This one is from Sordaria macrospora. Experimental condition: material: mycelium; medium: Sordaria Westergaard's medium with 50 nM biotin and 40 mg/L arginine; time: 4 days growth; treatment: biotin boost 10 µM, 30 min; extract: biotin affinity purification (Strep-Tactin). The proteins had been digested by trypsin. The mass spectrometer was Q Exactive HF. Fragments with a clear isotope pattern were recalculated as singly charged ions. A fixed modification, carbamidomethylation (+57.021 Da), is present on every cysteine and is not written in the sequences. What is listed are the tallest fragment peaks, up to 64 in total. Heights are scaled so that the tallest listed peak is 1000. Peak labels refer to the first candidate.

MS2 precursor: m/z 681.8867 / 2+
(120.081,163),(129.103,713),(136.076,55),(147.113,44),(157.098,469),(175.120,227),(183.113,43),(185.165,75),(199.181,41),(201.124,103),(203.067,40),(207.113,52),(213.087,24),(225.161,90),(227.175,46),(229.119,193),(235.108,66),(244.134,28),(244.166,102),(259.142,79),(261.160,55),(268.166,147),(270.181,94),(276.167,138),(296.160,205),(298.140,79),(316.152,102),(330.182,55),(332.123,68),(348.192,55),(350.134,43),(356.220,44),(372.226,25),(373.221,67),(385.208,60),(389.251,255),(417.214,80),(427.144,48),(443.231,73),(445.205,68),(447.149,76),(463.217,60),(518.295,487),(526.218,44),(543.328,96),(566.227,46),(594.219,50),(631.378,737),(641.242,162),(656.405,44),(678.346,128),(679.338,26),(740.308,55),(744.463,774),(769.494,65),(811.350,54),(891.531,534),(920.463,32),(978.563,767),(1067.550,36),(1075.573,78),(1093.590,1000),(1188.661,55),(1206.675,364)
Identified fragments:
y1	175.12
y2	276.17
y3	389.25
y4	518.30
y5	631.38
y6	744.46
y7	891.53
y8	978.56
y9	1093.59
y10	1206.68
b2	157.10
b3	270.18
b4	385.21
b11	1188.66
y2-NH3	259.14
y3-NH3	372.23
y9-H2O	1075.57
a2	129.10
internal LI-CO	199.18
internal LD-CO	201.12
internal DS	203.07
internal SF-CO	207.11
internal LI	227.18
internal LD	229.12
internal SF	235.11
internal FL	261.16
internal LDS-H2O	298.14
internal LDS	316.15
internal SFL-H2O	330.18
internal DSF-H2O	332.12
internal SFL	348.19
internal DSF	350.13
internal LIE	356.22
internal LDSF	463.22
imm F	120.08
Putative peptide: GVLDSFLIEITR 99%
Modified residues: none; Share of listed intensity explained: 80%; Protein's organism: Sordaria macrospora; Measured neutral mass: 1361.759 Da; Residues whose order the peaks leave open: G1-V2